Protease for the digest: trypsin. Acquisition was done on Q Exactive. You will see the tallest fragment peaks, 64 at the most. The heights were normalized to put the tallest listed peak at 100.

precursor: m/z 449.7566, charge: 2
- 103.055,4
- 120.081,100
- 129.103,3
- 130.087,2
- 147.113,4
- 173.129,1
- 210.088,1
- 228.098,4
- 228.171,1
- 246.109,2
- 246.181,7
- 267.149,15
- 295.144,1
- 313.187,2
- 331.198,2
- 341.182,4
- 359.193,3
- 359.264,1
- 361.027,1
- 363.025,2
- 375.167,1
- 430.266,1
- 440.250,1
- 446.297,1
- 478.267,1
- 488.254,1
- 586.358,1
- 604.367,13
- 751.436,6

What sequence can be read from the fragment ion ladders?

Precursor neutral mass is 897.499 Da (m/z 449.7566, charge state 2+).

y fragments, read from the C-terminus, starting with one water and one proton (19.018):
y1 147.113: +128.095 = K
y2 246.181: +99.068 = V
y3 359.264: +113.083 = L/I
y4 446.297: +87.033 = S
y6 604.367: +158.070 = tentatively A + S, or G + T, order unknown
y7 751.436: +147.069 = F
What is left from the last y ion to MH+: 147.07 = F

Sequence with mass gaps: FF(158.070 Da)SLVK. L is written for L/I.

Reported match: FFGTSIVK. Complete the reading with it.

158.070 = GT (calculated 158.069)
Whole peptide: calculated 897.496 Da, measured 897.499.

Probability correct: 99%
Fragment matches:
immonium F	120.08
a2	267.15
y6	604.37
y2	246.18
y7	751.44
y1	147.11
internal GTS-H2O	228.10
y1-H2O	129.10
internal GTSI	359.19
y1-NH3	130.09
internal GTS	246.11
y4	446.30
y3	359.26
b2	295.14
y2-H2O	228.17
y6-H2O	586.36